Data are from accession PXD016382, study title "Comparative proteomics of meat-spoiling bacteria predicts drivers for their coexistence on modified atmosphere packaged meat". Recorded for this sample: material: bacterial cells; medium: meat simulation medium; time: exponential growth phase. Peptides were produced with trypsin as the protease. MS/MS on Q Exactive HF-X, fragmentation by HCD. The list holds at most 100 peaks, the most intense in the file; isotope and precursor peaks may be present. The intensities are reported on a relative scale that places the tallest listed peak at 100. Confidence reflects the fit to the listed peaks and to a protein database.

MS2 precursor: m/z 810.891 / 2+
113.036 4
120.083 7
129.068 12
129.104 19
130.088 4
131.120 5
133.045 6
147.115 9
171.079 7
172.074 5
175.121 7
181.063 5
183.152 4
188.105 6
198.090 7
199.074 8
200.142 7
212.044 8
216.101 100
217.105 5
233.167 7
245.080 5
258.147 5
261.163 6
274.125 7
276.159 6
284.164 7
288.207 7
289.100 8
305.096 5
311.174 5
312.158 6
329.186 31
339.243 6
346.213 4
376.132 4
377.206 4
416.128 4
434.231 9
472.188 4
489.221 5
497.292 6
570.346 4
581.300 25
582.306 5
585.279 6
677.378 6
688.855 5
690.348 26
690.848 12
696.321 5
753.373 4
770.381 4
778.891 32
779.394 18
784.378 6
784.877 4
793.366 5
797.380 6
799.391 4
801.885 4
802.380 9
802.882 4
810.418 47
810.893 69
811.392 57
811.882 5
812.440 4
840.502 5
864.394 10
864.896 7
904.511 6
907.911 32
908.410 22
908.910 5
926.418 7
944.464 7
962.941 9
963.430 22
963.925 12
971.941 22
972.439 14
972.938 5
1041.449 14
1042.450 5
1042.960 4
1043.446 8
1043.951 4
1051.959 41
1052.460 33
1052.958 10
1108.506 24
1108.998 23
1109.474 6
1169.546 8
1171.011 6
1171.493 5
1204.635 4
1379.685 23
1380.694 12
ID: DENDDKNIIM(ox)EIR
Estimated probability: 90%
Other candidates: none in contention
Mods: oxidation on M10 | Elemental formula: C65H109N19O27S | Intensity explained: 20% | Bonds covered: 6 of 12 | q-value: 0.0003 | Order not shown by the fragments: N3-K6, N7-I8, I9-E11
Peak annotations: 175.12 is y(1); 245.08 is b(2); 288.21 is y(2); 677.38 is y(5); 688.86 is y(11)^2; 753.37 is y(12)^2; 778.89 is precursor-64^2; 779.39 is precursor-64^2 13C; 801.89 is precursor-18^2; 802.38 is precursor-17^2; 802.88 is precursor-17^2 13C; 810.89 is precursor^2; 811.39 is precursor^2 13C; 840.50 is y(7)-64; 904.51 is y(7)